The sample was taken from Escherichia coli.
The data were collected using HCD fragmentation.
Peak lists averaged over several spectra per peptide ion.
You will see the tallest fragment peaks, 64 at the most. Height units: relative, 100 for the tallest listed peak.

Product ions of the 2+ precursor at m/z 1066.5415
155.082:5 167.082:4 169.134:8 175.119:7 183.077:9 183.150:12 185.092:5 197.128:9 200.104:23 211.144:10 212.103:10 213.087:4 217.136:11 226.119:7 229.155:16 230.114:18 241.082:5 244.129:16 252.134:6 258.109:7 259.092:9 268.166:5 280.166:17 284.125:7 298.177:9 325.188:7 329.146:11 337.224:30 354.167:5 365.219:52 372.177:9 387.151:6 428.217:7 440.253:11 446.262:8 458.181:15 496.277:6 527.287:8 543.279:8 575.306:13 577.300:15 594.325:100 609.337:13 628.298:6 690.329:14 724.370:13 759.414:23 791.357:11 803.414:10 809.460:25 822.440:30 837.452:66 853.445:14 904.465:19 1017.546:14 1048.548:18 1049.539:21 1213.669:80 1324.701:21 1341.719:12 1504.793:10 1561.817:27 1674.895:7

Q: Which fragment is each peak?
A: 446.26 y4, 575.31 y5 +E, 690.33 y6 +D, 803.41 y7 +L, 904.47 y8 +T, 1017.55 y9 +L, 1213.67 y11 +PV, 1341.72 y12 +Q, 1504.79 y13 +Y, 1561.82 y14 +G, 1674.90 y15 +L, 200.10 b2 +AQ, 329.15 b3 +E, 628.30 b6 +ELG, 791.36 b7 +Y, 1324.70 y12-NH3, 183.08 b2-NH3, 325.19 QPV internal, 354.17 EEL-H2O internal, 372.18 EEL internal, 387.15 QEE internal

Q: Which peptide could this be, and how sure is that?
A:
* AQEELGYQPVLTLDEGIEK | good, 90%
* AQEELGYQPVITLDEGIEK | speculative, 5%

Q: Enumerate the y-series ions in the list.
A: y4, y5, y6, y7, y8, y9, y11, y12, y13, y14 and y15.

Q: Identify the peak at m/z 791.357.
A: That peak, m/z 791.357, is b7: the first 7 residues (AQEELGY), charge 1+.